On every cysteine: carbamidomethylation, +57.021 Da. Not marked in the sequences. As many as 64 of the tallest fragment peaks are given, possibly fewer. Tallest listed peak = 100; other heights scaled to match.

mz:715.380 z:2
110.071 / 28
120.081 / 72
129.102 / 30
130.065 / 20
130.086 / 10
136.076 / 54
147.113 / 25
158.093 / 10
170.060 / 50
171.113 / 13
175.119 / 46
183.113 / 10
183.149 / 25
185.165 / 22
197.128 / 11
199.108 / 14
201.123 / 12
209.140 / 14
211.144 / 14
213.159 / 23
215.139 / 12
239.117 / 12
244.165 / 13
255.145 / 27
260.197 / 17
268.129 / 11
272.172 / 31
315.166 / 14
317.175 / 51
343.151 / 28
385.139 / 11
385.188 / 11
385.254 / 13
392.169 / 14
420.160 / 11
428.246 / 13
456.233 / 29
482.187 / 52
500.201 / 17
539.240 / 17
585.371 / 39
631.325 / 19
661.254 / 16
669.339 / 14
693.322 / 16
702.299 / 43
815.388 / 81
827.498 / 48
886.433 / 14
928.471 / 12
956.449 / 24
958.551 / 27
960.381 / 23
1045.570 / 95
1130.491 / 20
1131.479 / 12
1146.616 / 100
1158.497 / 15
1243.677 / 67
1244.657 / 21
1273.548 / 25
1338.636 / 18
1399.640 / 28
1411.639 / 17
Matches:
- WPTSMLESILPR	0.99
Formula: C65H104N16O18S
Theoretical neutral mass: 1428.7435 Da
Matched intensity: 29%
Backbone bonds with an ion: 8 of 11
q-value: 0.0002
Protein: Alpha-1,4 glucan phosphorylase (409267, A0A7M7GQ45)
Species: Apis mellifera
Measured neutral mass: 1428.745 Da
Labelled peaks:
110.071 / 28 ?
120.081 / 72 ?
129.102 / 30 ?
130.065 / 20 ?
130.086 / 10 ?
136.076 / 54 ?
147.113 / 25 ?
158.093 / 10 y1-NH3
170.060 / 50 ?
171.113 / 13 ?
175.119 / 46 y1
183.113 / 10 ?
183.149 / 25 ?
185.165 / 22 ?
197.128 / 11 ?
199.108 / 14 ?
201.123 / 12 ?
209.140 / 14 ?
211.144 / 14 ?
213.159 / 23 ?
215.139 / 12 ?
239.117 / 12 ?
244.165 / 13 ?
255.145 / 27 y2-NH3
260.197 / 17 ?
268.129 / 11 ?
272.172 / 31 y2
315.166 / 14 ?
317.175 / 51 ?
343.151 / 28 ?
385.139 / 11 ?
385.188 / 11 b3
385.254 / 13 y3
392.169 / 14 ?
420.160 / 11 ?
428.246 / 13 ?
456.233 / 29 ?
482.187 / 52 ?
500.201 / 17 ?
539.240 / 17 ?
585.371 / 39 y5
631.325 / 19 ?
661.254 / 16 ?
669.339 / 14 ?
693.322 / 16 ?
702.299 / 43 ?
815.388 / 81 ?
827.498 / 48 y7
886.433 / 14 ?
928.471 / 12 ?
956.449 / 24 ?
958.551 / 27 ?
960.381 / 23 ?
1045.570 / 95 y9
1130.491 / 20 ?
1131.479 / 12 ?
1146.616 / 100 y10
1158.497 / 15 ?
1243.677 / 67 y11
1244.657 / 21 ?
1273.548 / 25 ?
1338.636 / 18 ?
1399.640 / 28 ?
1411.639 / 17 ?

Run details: The sample comes from Apis mellifera. Digestion of the proteins employed trypsin. What were the spectra measured on? Q Exactive.